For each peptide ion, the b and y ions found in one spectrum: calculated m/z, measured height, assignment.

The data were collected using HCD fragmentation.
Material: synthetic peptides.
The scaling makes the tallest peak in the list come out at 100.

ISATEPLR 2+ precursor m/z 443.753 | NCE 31
(175.119; 20) <y1>
(201.123; 26) <b2>
(272.160; 2) <b3>
(288.203; 1) <y2>
(308.177; 3) <y5²⁺>
(385.256; 30) <y3>
(514.298; 12) <y4>
(599.304; 1) <b6>
(615.346; 29) <y5>
(686.383; 68) <y6>
(773.415; 100) <y7>

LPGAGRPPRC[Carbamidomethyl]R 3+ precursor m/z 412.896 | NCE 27
(485.262; 8) <y8²⁺>
(513.772; 100) <y9²⁺>
(562.299; 88) <y10²⁺>

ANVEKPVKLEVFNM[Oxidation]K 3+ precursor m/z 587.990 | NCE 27
(186.087; 100) <b2>
(285.156; 45) <b3>
(408.191; 18) <y3>
(414.198; 18) <b4>
(448.731; 9) <y7²⁺>
(490.300; 27) <b9²⁺>
(512.778; 18) <y8²⁺>
(542.293; 9) <b5>
(554.822; 27) <b10²⁺>
(555.260; 45) <y4>
(604.356; 9) <b11²⁺>
(610.839; 73) <y10²⁺>
(654.328; 55) <y5>
(674.886; 36) <y11²⁺>
(738.414; 18) <b7>
(739.408; 73) <y12²⁺>
(783.371; 45) <y6>
(788.942; 55) <y13²⁺>
(866.509; 9) <b8>
(896.455; 27) <y7>

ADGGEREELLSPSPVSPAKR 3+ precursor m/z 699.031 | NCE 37
(175.119; 19) <y1>
(187.071; 6) <b2>
(236.156; 2) <y4²⁺>
(244.093; 1) <b3>
(279.672; 5) <y5²⁺>
(303.214; 1) <y2>
(329.206; 1) <y6²⁺>
(374.251; 2) <y3>
(377.732; 51) <y7²⁺>
(421.248; 11) <y8²⁺>
(422.675; 4) <b8²⁺>
(469.775; 10) <y9²⁺>
(471.304; 26) <y4>
(479.217; 4) <b9²⁺>
(513.291; 5) <y10²⁺>
(558.336; 60) <y5>
(579.275; 2) <b11²⁺>
(586.258; 3) <b6>
(627.802; 2) <b12²⁺>
(657.404; 24) <y6>
(715.301; 4) <b7>
(754.457; 100) <y7>
(841.489; 34) <y8>
(844.343; 37) <b8>
(926.500; 1) <y17²⁺>
(938.542; 63) <y9>
(955.010; 1) <y18²⁺>
(957.427; 48) <b9>
(1012.524; 2) <y19²⁺>
(1025.574; 18) <y10>
(1070.511; 26) <b10>
(1138.658; 2) <y11>
(1157.543; 30) <b11>
(1341.628; 5) <b13>

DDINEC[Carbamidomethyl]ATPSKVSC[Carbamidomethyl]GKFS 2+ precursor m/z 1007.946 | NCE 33
(231.061; 31) <b2>
(253.118; 11) <y2>
(344.145; 37) <b3>
(381.213; 14) <y3>
(438.235; 16) <y4>
(458.188; 31) <b4>
(587.231; 62) <b5>
(598.265; 18) <y5>
(685.297; 46) <y6>
(714.834; 9) <y13²⁺>
(747.261; 8) <b6>
(779.355; 7) <y14²⁺>
(784.366; 28) <y7>
(818.299; 5) <b7>
(836.377; 12) <y15²⁺>
(892.919; 5) <y16²⁺>
(912.461; 15) <y8>
(919.346; 12) <b8>
(955.425; 17) <b17²⁺>
(999.493; 17) <y9>
(1096.546; 100) <y10>
(1197.593; 27) <y11>
(1268.630; 15) <y12>
(1330.594; 9) <b12>
(1428.661; 11) <y13>

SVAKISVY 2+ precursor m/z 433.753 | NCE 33
(182.081; 100) <y1>
(187.108; 53) <b2>
(258.145; 6) <b3>
(281.150; 11) <y2>
(368.182; 2) <y3>
(386.240; 12) <b4>
(499.324; 43) <b5>
(586.356; 24) <b6>
(609.361; 8) <y5>
(680.398; 40) <y6>
(685.424; 4) <b7>

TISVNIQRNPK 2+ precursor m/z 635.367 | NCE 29
(147.113; 5) <y1>
(215.139; 40) <b2>
(244.166; 32) <y2>
(302.171; 22) <b3>
(358.208; 6) <y3>
(435.251; 10) <y7²⁺>
(484.785; 14) <y8²⁺>
(513.788; 1) <b9²⁺>
(514.310; 14) <y4>
(515.282; 5) <b5>
(528.301; 100) <y9²⁺>
(584.844; 14) <y10²⁺>
(628.366; 3) <b6>
(642.368; 27) <y5>
(755.452; 16) <y6>
(869.495; 51) <y7>
(912.526; 7) <b8>
(968.564; 16) <y8>
(1026.569; 30) <b9>
(1055.596; 89) <y9>

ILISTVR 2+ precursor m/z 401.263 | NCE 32
(175.119; 29) <y1>
(227.175; 20) <b2>
(274.187; 2) <y2>
(375.235; 4) <y3>
(462.267; 42) <y4>
(575.351; 100) <y5>
(688.435; 31) <y6>

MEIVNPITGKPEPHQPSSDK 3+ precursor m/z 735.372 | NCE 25
(147.113; 7) <y1>
(261.090; 65) <b2>
(374.174; 48) <b3>
(448.217; 11) <y8²⁺>
(473.243; 17) <b4>
(533.257; 11) <y5>
(561.265; 7) <y10²⁺>
(587.286; 9) <b5>
(653.823; 4) <y12²⁺>
(704.347; 11) <y13²⁺>
(760.889; 4) <y14²⁺>
(772.401; 4) <b14²⁺>
(809.415; 100) <y15²⁺>
(866.437; 96) <y16²⁺>
(895.427; 7) <y8>
(915.971; 48) <y17²⁺>
(972.513; 50) <y18²⁺>
(1037.034; 11) <y19²⁺>
(1121.522; 11) <y10>
(1306.639; 4) <y12>
(1309.682; 4) <b12>

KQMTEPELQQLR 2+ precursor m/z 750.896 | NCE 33
(175.119; 8) <y1>
(257.161; 9) <b2>
(288.203; 2) <y2>
(388.201; 8) <b3>
(416.262; 4) <y3>
(442.253; 6) <y7²⁺>
(489.249; 3) <b4>
(544.320; 5) <y4>
(618.292; 10) <b5>
(657.404; 11) <y5>
(686.848; 1) <y11²⁺>
(786.447; 3) <y6>
(844.387; 1) <b7>
(883.500; 100) <y7>
(957.471; 2) <b8>
(1012.542; 20) <y8>
(1113.590; 40) <y9>
(1244.630; 64) <y10>
(1372.689; 19) <y11>